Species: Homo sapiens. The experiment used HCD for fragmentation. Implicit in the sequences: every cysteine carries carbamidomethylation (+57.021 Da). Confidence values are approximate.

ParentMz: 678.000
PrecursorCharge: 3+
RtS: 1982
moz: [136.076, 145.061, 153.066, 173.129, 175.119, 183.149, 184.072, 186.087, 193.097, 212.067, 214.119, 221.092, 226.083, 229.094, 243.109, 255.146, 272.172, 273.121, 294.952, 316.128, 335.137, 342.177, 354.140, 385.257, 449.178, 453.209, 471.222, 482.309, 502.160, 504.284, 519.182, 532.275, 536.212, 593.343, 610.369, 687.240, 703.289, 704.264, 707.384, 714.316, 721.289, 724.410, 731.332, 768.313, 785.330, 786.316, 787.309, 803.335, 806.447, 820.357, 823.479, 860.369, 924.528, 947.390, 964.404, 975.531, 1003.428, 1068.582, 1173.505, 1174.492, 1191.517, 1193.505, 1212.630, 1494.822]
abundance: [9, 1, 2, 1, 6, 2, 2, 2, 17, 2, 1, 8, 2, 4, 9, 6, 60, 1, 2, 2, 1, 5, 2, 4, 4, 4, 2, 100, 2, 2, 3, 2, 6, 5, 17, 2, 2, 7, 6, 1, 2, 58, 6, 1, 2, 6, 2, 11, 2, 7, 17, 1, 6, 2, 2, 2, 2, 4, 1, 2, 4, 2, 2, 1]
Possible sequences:
1. GYNNSGQVGSGSTVNQPIPR | 99%
Molecular formula: C84H134N28O31; Calculated mass: 2030.9770 Da; Explained intensity: 86%; Cleavages seen: 15 of 19; Source protein: RCC1 and BTB domain-containing protein 2 (RCBTB2, O95199); Neutral mass: 2030.978 Da; Residues whose order the peaks leave open: G1-Y2, G6-Q7, G9-S10, G11-S12
Peak assignments: 175.12 [y1], 272.17 [y2], 385.26 [y3], 482.31 [y4], 610.37 [y5], 724.41 [y6], 823.48 [y7], 924.53 [y8], 1068.58 [y10], 1212.63 [y12], 221.09 [b2], 335.14 [b3], 449.18 [b4], 536.21 [b5], 721.29 [b7], 820.36 [b8], 964.40 [b10], 255.15 [y2-17], 593.34 [y5-17], 707.38 [y6-17], 806.45 [y7-17], 519.18 [b5-17], 704.26 [b7-17], 803.34 [b8-17], 947.39 [b10-17], 1003.43 [b11-18], 193.10 [a2], 145.06 [internal-SG], 186.09 [internal-GQ], 214.12 [internal-VN], 229.09 [internal-NN], 243.11 [internal-NQ], 273.12 [internal-SGQ], 316.13 [internal-NNS], 342.18 [internal-VNQ], 136.08 [immonium Y]